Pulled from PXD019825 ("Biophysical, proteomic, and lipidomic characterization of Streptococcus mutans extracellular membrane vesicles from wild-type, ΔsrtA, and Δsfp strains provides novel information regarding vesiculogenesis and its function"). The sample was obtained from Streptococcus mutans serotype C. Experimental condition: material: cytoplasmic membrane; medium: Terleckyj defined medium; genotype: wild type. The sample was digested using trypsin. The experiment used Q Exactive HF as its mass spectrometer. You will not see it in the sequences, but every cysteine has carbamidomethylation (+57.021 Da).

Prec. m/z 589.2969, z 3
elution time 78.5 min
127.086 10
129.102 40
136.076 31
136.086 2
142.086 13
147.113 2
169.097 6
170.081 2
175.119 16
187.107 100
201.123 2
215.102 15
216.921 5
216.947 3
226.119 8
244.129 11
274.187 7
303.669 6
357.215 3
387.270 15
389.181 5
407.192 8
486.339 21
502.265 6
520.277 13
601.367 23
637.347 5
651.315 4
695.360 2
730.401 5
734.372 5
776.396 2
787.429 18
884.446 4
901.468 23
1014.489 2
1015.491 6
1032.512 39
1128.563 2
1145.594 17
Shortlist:
1. DVYDKIMNGEDVIVR	very high, 99%
Mods: none; Theoretical neutral mass: 1764.8716 Da; Mass error: -1.6 ppm; Matched intensity: 77%; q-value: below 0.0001; Protein's organism: Streptococcus mutans; Residues the ladder does not order: D1-V2, Y3-D4
Fragment assignments: 175.12 is y1; 274.19 is y2; 387.27 is y3; 486.34 is y4; 601.37 is y5; 730.40 is y6; 787.43 is y7; 901.47 is y8; 1032.51 is y9; 1145.59 is y10; 637.35 is y11++; 776.40 is y13++; 215.10 is b2; 734.37 is b6; 884.45 is y8-NH3; 1014.49 is y9-H2O; 1015.49 is y9-NH3; 1128.56 is y10-NH3; 187.11 is a2; 244.13 is internal DK; 357.22 is internal DKI; 407.19 is internal YDK; 520.28 is internal YDKI; 136.08 is Y immonium